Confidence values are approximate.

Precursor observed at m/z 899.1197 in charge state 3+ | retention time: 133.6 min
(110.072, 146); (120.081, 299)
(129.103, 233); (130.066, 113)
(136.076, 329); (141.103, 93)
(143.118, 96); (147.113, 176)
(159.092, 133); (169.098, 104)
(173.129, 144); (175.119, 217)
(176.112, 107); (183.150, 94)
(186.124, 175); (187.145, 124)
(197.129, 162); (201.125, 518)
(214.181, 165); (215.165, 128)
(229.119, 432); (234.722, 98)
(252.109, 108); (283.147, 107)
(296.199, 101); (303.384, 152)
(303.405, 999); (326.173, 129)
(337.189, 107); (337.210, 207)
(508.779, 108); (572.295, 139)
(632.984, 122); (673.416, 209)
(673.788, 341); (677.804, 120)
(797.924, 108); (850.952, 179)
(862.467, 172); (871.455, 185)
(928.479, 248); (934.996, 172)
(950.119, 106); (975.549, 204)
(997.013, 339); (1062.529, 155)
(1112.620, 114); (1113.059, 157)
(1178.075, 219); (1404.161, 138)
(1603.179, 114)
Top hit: DIIETMHNFGGYPVVFSDTAGLRR
ID confidence: 90%
Could also be: none
Mods: none | Monoisotopic mass: 2694.3224 Da | Mass error: +5.5 ppm | Matched intensity: 39% | Bonds covered: 9 of 23 | Observed mass: 2694.337 Da | Order taken from the database: D1-I2, I3-E4, G10-D18, T19-R23
Assigned peaks: {"y1 +R": 175.12, "y6": 673.42, "y6^2+": 337.21, "y15^2+": 797.92, "y16^2+ +F": 871.46, "y17^2+ +N": 928.48, "y18^2+ +H": 997.01, "y19^2+ +M": 1062.53, "y20^2+ +T": 1113.06, "b2 +DI": 229.12, "b5 +IET": 572.30, "a2": 201.13, "int PVV": 296.20, "H immonium": 110.07, "F immonium": 120.08, "Y immonium": 136.08}

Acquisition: The sample was taken from Drosophila melanogaster. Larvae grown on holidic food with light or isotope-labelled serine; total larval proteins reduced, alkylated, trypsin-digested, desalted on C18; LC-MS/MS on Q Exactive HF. Digest: trypsin. Acquired with HCD fragmentation.